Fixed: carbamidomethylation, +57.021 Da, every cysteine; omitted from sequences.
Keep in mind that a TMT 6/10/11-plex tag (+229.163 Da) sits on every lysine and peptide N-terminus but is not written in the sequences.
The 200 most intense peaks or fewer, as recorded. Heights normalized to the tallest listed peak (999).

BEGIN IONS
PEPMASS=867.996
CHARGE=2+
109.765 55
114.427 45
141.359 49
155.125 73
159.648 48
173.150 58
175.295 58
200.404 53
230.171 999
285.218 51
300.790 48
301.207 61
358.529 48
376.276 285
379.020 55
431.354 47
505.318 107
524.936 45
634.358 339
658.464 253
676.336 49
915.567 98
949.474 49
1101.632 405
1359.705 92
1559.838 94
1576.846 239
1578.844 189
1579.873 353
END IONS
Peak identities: y1 +K (376.276), y2 +E (505.318), y3 +E (634.358), y6 +EAD (949.474), b1 +A (301.207), b2 +K (658.464), b4 +QE (915.567), b6 +AD (1101.632), b8 +EE (1359.705), tag ion (230.171)
Best hit: AKQEADEEK
Confidence: almost certain, 99%
Alternative assignments: none found
Chemical formula: C66[13C]12H130N15[15N]3O25 | Theoretical neutral mass: 1733.9768 Da | Protein's organism: Homo sapiens | Measured neutral mass: 1733.977 Da | Order not shown by the fragments: A5-D6

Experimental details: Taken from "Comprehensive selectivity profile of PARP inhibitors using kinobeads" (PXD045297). Sample origin: Homo sapiens. Experimental condition: material: lysate mix of HEK293, K-562, HepG2 cells and placenta; method: kinobeads pull-down, TMT labelled. Digestion protease: trypsin.